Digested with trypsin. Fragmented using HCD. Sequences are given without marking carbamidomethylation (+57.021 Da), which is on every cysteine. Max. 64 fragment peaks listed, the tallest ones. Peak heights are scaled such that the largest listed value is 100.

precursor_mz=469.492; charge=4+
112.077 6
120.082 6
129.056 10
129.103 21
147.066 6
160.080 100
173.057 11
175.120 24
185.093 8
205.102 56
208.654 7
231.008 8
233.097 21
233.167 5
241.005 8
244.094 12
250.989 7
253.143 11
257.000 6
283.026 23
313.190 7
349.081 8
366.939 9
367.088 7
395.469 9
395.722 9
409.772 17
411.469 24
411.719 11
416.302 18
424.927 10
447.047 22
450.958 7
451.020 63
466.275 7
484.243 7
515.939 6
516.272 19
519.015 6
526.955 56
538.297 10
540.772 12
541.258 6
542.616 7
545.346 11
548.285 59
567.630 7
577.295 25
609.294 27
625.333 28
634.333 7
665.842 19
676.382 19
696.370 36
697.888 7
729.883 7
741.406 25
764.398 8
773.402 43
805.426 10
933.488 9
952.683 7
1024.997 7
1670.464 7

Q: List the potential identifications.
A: MTPSKIHM[+15.9949]QEMELKR [very strong]

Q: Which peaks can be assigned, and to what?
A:
mz,ion
175.12,y(1)
416.30,y(3)
208.65,y(3) 2+
545.35,y(4)
676.38,y(5)
805.43,y(6)
933.49,y(7)
540.77,y(8) 2+
609.29,y(9) 2+
665.84,y(10) 2+
729.88,y(11) 2+
773.40,y(12) 2+
515.94,y(12) 3+
548.29,y(13) 3+
411.47,y(13) 4+
233.10,b(2)
577.30,y(9)-CH4SO 2+
697.89,y(11)-CH4SO 2+
741.41,y(12)-CH4SO 2+
764.40,y(12)-H2O 2+
205.10,a(2)
313.19,int(PSK)
411.72,y(13) 4+ isotope